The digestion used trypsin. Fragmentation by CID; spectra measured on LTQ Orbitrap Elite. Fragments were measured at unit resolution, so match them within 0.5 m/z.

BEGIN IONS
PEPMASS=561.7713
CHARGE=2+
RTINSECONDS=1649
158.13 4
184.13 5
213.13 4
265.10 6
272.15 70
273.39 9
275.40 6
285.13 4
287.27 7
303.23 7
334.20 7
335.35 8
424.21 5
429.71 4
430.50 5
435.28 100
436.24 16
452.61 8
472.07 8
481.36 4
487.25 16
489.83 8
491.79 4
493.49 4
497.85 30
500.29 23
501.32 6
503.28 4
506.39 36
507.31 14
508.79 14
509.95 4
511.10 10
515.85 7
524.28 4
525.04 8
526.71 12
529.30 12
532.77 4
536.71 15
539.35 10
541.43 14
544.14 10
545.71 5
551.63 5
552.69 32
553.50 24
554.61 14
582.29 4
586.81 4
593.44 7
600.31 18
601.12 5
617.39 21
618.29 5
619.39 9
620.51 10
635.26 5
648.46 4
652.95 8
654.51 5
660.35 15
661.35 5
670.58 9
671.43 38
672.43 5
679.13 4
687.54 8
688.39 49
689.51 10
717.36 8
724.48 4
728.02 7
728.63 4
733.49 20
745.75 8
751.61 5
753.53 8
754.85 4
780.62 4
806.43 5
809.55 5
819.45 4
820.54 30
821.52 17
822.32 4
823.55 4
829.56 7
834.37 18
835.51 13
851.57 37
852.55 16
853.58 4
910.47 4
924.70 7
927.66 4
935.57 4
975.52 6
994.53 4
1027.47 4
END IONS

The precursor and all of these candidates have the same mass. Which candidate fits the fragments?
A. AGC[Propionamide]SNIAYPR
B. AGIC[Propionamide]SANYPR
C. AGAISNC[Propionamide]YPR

(A)

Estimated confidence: 0.90
Peak assignments:
y1-NH3	158.13
y2	272.15
b3-H2O	285.13
b3	303.23
y3	435.28
y3 isotope	436.24
b5-NH3	487.25
y8^2	497.85
y4	506.39
y4 isotope	507.31
p-H2O^2	552.69
b6-NH3	600.31
b6-NH3 isotope	601.12
b6	617.39
b6 isotope	618.29
y5	619.39
a7	660.35
b7	688.39
b7 isotope	689.51
y6	733.49
y7	820.54
y7 isotope	821.52
b8-NH3	834.37
b8	851.57
b8 isotope	852.55
y8	994.53